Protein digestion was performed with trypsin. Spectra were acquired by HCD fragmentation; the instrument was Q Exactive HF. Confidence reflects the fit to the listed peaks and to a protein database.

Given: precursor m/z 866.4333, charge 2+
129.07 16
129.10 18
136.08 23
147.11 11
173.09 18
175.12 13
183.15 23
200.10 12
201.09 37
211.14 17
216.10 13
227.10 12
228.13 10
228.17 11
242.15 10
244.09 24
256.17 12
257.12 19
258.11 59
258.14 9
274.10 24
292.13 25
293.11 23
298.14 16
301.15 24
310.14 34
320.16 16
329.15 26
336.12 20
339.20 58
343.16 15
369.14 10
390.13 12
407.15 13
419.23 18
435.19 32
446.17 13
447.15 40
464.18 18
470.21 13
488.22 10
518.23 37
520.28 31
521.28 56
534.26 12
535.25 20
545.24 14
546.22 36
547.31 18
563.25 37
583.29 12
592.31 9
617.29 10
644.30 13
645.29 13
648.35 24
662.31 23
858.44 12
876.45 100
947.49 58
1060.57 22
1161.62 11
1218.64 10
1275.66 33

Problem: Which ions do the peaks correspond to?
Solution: 147.11 -> y1 +K, 547.31 -> y5, 648.35 -> y6 +T, 876.45 -> y8 +PM, 947.49 -> y9 +A, 1060.57 -> y10 +I, 1161.62 -> y11 +T, 1218.64 -> y12 +G, 1275.66 -> y13 +G, 201.09 -> b2 +AE, 258.11 -> b3 +G, 329.15 -> b4 +A, 129.10 -> y1-H2O, 258.14 -> y2-H2O, 858.44 -> y8-H2O, 173.09 -> a2, 301.15 -> a4, 216.10 -> internal GGT, 257.12 -> internal GAQ, 488.22 -> internal PMTGT

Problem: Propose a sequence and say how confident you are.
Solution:
1. AEGAQGGTIAPMTGTIEK (prob. 0.99)

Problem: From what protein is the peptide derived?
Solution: Methylcrotonoyl-CoA carboxylase subunit alpha, mitochondrial (Mccc1, Q99MR8), residues 638 to 655.

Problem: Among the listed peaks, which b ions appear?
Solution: b2, b3 and b4.